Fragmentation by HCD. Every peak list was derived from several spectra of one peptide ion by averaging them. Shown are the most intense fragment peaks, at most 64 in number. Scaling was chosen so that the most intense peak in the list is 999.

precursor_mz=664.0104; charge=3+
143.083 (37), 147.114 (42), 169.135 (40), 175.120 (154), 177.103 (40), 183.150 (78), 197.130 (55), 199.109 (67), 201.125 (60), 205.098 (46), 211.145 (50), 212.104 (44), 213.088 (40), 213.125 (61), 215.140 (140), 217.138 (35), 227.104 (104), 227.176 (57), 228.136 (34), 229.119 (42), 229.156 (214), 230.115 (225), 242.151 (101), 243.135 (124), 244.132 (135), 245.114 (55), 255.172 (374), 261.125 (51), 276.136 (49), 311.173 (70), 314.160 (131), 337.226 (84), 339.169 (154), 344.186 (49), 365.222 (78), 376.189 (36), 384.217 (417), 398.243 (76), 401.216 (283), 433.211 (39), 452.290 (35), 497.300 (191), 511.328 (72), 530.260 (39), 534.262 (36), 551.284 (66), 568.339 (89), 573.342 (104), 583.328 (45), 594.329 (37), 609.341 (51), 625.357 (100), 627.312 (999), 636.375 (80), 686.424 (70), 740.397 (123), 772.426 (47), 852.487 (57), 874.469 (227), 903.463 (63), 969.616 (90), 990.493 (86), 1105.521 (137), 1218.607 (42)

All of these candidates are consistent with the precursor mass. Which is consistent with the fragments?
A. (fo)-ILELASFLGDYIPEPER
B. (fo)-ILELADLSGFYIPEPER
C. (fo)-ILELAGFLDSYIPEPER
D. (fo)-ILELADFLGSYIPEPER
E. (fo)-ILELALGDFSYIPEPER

C

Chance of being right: 0.99
Peaks accounted for: 175.120: y1, 401.216: y3, 530.260: y4, 627.312: y5, 314.160: y5^2, 740.397: y6, 903.463: y7, 990.493: y8, 1105.521: y9, 1218.607: y10, 255.172: b2, 384.217: b3, 497.300: b4, 568.339: b5, 625.357: b6, 772.426: b7, 227.176: a2, 177.103: GF-CO internal, 183.150: IP-CO internal, 199.109: PE-CO internal, 201.125: LD-CO internal, 205.098: GF internal, 211.145: IP internal, 215.140: LE-CO internal, 227.104: PE internal, 229.119: LD internal, 242.151: LAG internal, 243.135: LE internal, 276.136: AGF internal, 376.189: FLD internal, 433.211: GFLD internal